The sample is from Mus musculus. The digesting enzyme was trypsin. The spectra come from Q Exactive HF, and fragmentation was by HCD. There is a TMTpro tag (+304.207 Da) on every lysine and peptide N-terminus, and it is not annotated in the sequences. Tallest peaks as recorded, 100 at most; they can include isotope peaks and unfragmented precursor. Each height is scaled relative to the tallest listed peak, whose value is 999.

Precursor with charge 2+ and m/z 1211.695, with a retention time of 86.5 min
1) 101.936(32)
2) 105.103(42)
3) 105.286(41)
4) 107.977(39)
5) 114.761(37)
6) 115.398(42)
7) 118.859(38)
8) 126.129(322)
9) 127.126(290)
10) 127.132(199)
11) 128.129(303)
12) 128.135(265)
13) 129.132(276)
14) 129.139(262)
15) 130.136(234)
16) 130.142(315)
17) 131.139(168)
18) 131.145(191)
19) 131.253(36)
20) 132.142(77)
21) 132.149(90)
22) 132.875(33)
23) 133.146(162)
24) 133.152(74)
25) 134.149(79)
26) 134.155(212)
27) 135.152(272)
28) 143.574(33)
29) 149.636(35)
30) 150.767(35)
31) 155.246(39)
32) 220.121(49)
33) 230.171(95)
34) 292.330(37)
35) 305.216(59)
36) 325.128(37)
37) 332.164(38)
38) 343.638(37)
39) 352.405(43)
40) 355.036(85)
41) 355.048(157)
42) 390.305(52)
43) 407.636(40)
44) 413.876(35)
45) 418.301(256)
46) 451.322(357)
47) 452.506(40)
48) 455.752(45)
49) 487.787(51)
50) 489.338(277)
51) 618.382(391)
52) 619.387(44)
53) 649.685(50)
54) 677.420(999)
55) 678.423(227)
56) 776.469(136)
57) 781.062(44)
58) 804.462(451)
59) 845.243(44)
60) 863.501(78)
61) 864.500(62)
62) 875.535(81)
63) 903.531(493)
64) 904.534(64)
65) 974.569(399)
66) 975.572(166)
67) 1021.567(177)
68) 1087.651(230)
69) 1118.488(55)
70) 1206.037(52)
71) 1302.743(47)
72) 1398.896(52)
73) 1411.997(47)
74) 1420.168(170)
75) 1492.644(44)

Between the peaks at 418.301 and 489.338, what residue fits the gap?
Delta = 71.037; match: alanine (A) (residue mass 71.037).

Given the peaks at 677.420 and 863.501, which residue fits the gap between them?
Gap: 186.081 | Match: tryptophan (W) | Residue mass: 186.079

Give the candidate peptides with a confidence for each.
1. LAEWVAIQSVSAWPEK - 99%

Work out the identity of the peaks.
677.42: y3, 903.53: b5, 804.46: b4, 974.57: b6, 618.38: b3, 451.32: y1, 126.13: reporter ion, 130.14: reporter ion, 128.13: reporter ion, 127.13: reporter ion, 489.34: b2, 129.13: reporter ion, 135.15: reporter ion, 128.14: reporter ion, 129.14: reporter ion, 418.30: b1, 130.14: reporter ion, 1087.65: b7, 678.42: y3 M+1, 134.16: reporter ion, 127.13: reporter ion, 131.15: reporter ion, 1021.57: y6, 131.14: reporter ion, 975.57: b6 M+1, 133.15: reporter ion, 776.47: a4, 132.15: reporter ion, 875.54: a5, 134.15: reporter ion, 863.50: y4, 132.14: reporter ion, 133.15: reporter ion, 904.53: b5 M+1, 864.50: y4 M+1, 305.22: whole tag, 390.31: a1, 1302.74: b9, 619.39: b3 M+1

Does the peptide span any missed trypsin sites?
None.